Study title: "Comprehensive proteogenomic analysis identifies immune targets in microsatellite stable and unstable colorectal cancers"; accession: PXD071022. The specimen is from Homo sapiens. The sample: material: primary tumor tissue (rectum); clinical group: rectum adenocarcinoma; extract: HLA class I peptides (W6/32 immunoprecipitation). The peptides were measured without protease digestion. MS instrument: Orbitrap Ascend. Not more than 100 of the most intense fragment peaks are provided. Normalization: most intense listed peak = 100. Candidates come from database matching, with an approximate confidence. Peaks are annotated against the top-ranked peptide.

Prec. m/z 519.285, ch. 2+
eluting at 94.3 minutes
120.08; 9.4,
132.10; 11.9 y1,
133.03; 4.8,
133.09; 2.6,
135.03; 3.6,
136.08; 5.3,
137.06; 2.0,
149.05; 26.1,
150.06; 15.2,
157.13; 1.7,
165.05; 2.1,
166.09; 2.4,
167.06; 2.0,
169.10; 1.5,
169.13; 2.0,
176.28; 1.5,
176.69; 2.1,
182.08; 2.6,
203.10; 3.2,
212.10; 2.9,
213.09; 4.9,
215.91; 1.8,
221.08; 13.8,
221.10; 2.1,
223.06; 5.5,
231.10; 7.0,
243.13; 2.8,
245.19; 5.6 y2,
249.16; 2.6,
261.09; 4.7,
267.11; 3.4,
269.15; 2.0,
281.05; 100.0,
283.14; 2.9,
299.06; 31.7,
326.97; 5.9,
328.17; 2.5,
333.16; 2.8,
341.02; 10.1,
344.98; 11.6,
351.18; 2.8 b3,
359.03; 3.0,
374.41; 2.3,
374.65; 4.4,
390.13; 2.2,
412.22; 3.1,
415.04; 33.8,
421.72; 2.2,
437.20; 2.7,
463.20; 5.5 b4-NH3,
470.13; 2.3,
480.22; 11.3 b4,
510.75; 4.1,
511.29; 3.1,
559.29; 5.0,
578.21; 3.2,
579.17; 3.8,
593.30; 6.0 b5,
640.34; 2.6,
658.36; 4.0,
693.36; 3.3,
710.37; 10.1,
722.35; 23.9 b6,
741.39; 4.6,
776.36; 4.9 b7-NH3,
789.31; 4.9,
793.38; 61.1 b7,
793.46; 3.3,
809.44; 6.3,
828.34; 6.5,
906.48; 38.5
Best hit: NVHELEALL (near certain)
Modifications: none | Molecular formula: C46H76N12O15 | Theoretical neutral mass: 1036.5553 Da | Bond coverage: 6 of 8 | Taxon: Homo sapiens | Measured neutral mass: 1036.555 Da